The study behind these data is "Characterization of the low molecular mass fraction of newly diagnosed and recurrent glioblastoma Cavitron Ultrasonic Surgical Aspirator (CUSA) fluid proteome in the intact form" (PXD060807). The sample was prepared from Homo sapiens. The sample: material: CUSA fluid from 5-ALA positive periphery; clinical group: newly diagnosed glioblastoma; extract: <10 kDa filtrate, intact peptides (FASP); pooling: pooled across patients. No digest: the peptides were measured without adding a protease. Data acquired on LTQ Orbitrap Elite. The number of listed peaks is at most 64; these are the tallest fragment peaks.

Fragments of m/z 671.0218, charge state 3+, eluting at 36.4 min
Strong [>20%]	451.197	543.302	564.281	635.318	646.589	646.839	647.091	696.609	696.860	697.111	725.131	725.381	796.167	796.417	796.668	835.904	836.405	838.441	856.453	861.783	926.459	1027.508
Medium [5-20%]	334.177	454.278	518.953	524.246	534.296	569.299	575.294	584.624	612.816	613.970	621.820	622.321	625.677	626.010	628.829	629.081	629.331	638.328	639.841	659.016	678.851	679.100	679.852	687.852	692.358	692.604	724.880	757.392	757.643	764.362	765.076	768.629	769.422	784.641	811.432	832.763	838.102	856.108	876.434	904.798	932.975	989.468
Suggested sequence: (-17.03)-QIRETSLDTKSVSEGHLK
Conf.: probable
Formula: C85H143N25O31; Mass error: +2.7 ppm; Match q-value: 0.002; Protein's organism: Homo sapiens; Measured neutral mass: 2010.044 Da; Stretches of unproven order: Q1-L7, V12-E14, G15-H16
Ion assignments: y4 (454.278), y7 (769.422), y8 (856.453), y10(2+) (543.302), b7 (811.432), b8 (926.459), b9 (1027.508), b11(2+) (621.820), b16(2+) (876.434), b17(2+) (932.975), y8-18 (838.441), y10-18(2+) (534.296), y13-17(2+) (692.358), b10-18(2+) (569.299), b11-18(2+) (612.816), b11(2+) M+1 (622.321)